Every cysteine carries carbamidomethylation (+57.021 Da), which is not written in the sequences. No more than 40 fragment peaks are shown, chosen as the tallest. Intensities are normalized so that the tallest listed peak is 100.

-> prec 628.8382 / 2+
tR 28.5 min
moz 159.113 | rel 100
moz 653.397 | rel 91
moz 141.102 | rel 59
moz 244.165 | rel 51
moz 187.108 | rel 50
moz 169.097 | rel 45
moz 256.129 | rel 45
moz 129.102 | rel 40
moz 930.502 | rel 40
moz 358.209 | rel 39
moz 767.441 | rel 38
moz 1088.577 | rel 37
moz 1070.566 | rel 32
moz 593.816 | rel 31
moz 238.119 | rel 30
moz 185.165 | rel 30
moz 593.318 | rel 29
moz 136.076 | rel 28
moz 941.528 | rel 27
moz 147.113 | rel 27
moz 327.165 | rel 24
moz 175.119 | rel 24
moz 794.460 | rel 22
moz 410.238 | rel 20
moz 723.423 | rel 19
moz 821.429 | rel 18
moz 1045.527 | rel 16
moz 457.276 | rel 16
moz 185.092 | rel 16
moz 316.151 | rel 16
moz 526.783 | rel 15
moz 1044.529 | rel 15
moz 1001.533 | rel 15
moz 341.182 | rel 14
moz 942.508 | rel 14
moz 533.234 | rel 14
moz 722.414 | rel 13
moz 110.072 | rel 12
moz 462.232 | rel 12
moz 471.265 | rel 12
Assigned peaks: 147.113 (y1) | 244.165 (y2) | 358.209 (y3) | 457.276 (y4) | 653.397 (y6) | 767.441 (y7) | 930.502 (y8) | 1001.533 (y9) | 1088.577 (y10) | 593.318 (y11(2+)) | 169.097 (b2) | 256.129 (b3) | 327.165 (b4) | 129.102 (y1-18) | 341.182 (y3-17) | 1070.566 (y10-18) | 238.119 (b3-18) | 141.102 (a2) | 185.092 (int(PS)) | 410.238 (int(NPVV)) | 533.234 (int(PSAYN)) | 136.076 (immonium Y) | 593.816 (y11(2+) M+1)
Assignment: APSAYNPVVNPK (99%)
Monoisotopic mass: 1255.6561 Da; Mass error: +4.6 ppm; Matched intensity: 65%; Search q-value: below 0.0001; Measured neutral mass: 1255.662 Da; Residues the ladder does not order: P7-V8

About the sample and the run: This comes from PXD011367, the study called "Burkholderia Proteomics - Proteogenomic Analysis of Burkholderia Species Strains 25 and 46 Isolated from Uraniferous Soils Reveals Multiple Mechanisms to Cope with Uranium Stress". In terms of species, the sample is from Burkholderia sp. H5.7(2011). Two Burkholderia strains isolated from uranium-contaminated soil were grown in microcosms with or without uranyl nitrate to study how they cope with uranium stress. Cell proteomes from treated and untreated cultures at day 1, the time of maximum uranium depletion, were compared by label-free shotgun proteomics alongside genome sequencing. Experimental condition: strain: SRS-46; genome: SAMN08567954; material: cells; treatment: uranyl nitrate; dose: 1000 µM uranium; time: 1 day; medium: 4 M medium with 0.04% yeast extract. Protease used: trypsin. Measured on Q Exactive.